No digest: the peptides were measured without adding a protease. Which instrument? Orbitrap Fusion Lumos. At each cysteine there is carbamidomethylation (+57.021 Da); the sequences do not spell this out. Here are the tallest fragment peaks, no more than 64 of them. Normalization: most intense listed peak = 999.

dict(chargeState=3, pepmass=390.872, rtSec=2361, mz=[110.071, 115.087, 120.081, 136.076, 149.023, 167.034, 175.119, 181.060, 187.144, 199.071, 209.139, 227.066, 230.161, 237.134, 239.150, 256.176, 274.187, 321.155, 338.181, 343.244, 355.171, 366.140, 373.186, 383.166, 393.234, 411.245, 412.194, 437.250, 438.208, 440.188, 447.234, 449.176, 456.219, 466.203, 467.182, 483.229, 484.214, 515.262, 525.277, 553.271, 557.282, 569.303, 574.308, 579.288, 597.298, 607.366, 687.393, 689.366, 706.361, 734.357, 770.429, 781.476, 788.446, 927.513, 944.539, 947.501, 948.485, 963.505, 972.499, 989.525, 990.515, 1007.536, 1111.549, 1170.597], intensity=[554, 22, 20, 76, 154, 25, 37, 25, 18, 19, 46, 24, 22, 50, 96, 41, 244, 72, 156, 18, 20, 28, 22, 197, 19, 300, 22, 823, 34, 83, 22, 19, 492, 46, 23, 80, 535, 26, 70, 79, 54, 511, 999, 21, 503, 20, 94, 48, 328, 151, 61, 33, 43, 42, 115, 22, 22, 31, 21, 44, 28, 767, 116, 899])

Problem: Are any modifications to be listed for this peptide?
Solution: Yes, this peptide carries cyclisation to pyroglutamate on the N-terminus.

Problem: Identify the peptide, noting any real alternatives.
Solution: [-17.0265]-QDRTLHVRY - firm

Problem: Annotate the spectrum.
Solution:
m/z 574.31: y4
m/z 1170.60: p
m/z 437.25: y3
m/z 110.07: imm(H)
m/z 484.21: b4
m/z 569.30: a5
m/z 597.30: b5
m/z 456.22: a4
m/z 706.36: a6
m/z 383.17: b3
m/z 338.18: y2
m/z 734.36: b6
m/z 944.54: y7
m/z 687.39: y5
m/z 136.08: imm(Y)
m/z 321.16: y2-NH3
m/z 770.43: y6-H2O
m/z 557.28: y4-NH3
m/z 237.13: int HV
m/z 209.14: int HV-CO
m/z 466.20: b4-H2O
m/z 989.53: b8
m/z 788.45: y6
m/z 927.51: y7-NH3
m/z 256.18: int VR
m/z 366.14: b3-NH3
m/z 227.07: b2
m/z 467.18: b4-NH3
m/z 972.50: b8-NH3
m/z 579.29: b5-H2O
m/z 355.17: a3
m/z 393.23: int HVR
m/z 199.07: a2

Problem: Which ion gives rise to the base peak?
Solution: The m/z 574.308 peak is y4, meaning the last 4 residues (HVRY), charge 1+.

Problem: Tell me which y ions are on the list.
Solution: y2, y3, y4, y5, y6 and y7.

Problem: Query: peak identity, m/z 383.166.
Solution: m/z 383.166, ion b3, the first 3 residues (QDR), charge 1+.

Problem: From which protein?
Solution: GPI alpha-1,4-mannosyltransferase I, catalytic subunit (PIGM, Q9H3S5, Homo sapiens), residues 39 to 47.